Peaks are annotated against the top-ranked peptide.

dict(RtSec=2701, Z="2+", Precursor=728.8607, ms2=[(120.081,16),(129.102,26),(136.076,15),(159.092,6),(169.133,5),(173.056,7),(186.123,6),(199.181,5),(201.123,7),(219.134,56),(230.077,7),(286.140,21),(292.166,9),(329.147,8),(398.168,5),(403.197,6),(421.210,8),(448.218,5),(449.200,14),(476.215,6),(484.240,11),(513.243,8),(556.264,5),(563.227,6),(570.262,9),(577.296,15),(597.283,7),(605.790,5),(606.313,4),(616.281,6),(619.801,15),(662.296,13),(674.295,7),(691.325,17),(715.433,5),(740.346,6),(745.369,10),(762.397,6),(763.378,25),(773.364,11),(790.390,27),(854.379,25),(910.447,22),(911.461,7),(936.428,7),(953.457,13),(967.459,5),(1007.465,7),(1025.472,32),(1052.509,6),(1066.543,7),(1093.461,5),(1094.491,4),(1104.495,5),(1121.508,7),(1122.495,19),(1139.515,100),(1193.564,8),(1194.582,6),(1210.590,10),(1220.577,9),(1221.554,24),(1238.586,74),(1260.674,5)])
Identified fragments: {"y2": 219.134, "b2": 173.056, "b3": 286.140, "b4": 449.200, "b5": 577.296, "b6": 763.378, "b7": 910.447, "b8": 1025.472, "b8^2": 513.243, "b9": 1139.515, "b9^2": 570.262, "b10": 1238.586, "b10^2": 619.801, "y2-18": 201.123, "b6-18": 745.369, "b8-18": 1007.465, "b9-18": 1121.508, "b9-17": 1122.495, "b10-18": 1220.577, "b10-17": 1221.554, "a4": 421.210, "a10": 1210.590, "int. DN": 230.077, "int. YK": 292.166, "int. DNV": 329.147, "int. FDNV": 476.215, "int. WFDN": 563.227, "F immonium": 120.081, "Y immonium": 136.076, "W immonium": 159.092}
Best hit: GDLYKWFDNVIS
Confidence in the match: confident, 99%
Modifications: none
Chemical formula: C69H97N15O20
Calculated mass: 1455.7034 Da
Mass error: +2.3 ppm
Source protein: Histidyl-tRNA synthetase (Celly_0307, F0RHN3)

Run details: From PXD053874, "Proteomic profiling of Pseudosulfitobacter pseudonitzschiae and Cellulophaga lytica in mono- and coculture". Organisms in this study: Cellulophaga lytica and Pseudosulfitobacter pseudonitzschiae. Sample details: material: cells from agar colonies; medium: RMAR agar (1.2% agar). Enzyme: trypsin. Mass spectrometer Orbitrap Exploris 480, fragmentation HCD.